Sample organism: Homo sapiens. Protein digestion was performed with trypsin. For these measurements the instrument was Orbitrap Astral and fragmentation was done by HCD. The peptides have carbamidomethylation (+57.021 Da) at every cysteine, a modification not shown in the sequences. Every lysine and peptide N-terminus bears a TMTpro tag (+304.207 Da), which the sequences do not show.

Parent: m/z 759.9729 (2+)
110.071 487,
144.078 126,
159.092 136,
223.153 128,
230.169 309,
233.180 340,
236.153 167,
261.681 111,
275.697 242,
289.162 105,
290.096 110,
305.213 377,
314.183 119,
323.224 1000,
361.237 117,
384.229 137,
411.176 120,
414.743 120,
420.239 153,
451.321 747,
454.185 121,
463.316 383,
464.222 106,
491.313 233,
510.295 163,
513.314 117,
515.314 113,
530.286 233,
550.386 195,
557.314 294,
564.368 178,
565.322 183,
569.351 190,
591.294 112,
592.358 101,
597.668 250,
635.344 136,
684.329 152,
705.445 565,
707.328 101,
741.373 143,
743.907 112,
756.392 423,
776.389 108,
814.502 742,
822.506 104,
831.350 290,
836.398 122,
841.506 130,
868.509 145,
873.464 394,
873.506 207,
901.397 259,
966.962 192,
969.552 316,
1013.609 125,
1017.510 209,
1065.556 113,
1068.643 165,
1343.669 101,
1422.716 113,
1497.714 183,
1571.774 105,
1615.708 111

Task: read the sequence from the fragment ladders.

Precursor neutral mass is 1517.931 Da (m/z 759.9729, charge state 2+).

Series: y; read from: C-terminus; start: water plus a proton (19.018):
y1 451.321: +432.303 = K(+304.21)
y2 550.386: +99.065 = V
y4 814.502: +264.116 = a gap that could be T + Y
From the last y ion up to MH+: 704.44 = a gap that this step does not resolve

b series, reading in from the N-terminus, initial value a proton (1.007):
b? 491.313: +490.306 = a gap that could be W, or S + V, after taking off the terminal +304.21
b? 592.358: +101.045 = T
b? 705.445: +113.087 = L/I
b? 868.509: +163.064 = Y
b? 969.552: +101.043 = T
What remains between the final b ion and the whole peptide (MH+, less water)? 531.38 = a gap that could be K(+304.21) + V

Combined: [gap 490.306]TLYTVK. These steps give only the mass of each gap. L is written for L/I.

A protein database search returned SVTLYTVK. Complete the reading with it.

- [TMTpro]-SV: calculated 490.308, observed 490.306
The peptide's calculated mass is 1517.931 Da.

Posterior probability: 98%
Peaks accounted for: 305.21 (whole tag), 451.32 (y1), 463.32 (a2), 491.31 (b2), 550.39 (y2), 564.37 (a3), 592.36 (b3), 705.45 (b4), 814.50 (y4), 868.51 (b5), 969.55 (b6), 1068.64 (b7)